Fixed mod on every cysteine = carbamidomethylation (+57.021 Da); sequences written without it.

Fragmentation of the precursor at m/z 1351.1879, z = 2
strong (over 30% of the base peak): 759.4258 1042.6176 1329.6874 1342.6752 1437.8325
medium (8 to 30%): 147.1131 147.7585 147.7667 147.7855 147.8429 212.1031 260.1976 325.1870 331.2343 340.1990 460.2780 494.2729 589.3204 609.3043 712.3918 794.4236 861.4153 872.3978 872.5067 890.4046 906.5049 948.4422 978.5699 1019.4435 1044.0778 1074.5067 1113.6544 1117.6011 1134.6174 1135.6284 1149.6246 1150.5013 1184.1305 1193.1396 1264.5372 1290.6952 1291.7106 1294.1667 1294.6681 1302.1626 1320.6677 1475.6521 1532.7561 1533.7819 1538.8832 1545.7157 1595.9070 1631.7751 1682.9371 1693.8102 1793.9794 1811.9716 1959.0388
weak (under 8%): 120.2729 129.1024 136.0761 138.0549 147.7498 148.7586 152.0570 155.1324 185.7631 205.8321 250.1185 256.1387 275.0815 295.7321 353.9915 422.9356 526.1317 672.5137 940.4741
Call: (ac)-ASDSPN(deam)KFESGTPNIAGIIGLEEAIK
Confidence: 98%
Modified residues: acetylation on the N-terminus and deamidation on N6; Molecular formula: C118H189N29O43; Calculated monoisotopic mass: 2700.3494 Da; Matched intensity: 49%; Bond coverage: 17 of 25; Order not shown by the fragments: S2-N6, P13-I15, G17-I18, G20-L21
Ions assigned: 129.1024 [y1-H2O], 147.1131 [y1], 212.1031 [internal-PN], 260.1976 [y2], 325.1870 [internal-PNI], 331.2343 [y3], 460.2780 [y4], 589.3204 [y5], 759.4258 [y7], 872.5067 [y8], 1019.4435 [b9], 1042.6176 [y10], 1044.0778 [y20++], 1113.6544 [y11], 1264.5372 [b12], 1294.6681 [y25++], 1342.6752 [precursor-NH3++], 1437.8325 [y14], 1538.8832 [y15], 1595.9070 [y16], 1682.9371 [y17], 1793.9794 [y18-H2O], 1811.9716 [y18], 1959.0388 [y19]

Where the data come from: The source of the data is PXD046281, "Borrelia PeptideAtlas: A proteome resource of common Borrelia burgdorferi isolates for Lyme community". The material is from Borreliella burgdorferi. Sample details: run type: fraction series; strain: B31-5A4; extract: total proteome, high pH reversed-phase fractionation; fraction: fraction 3.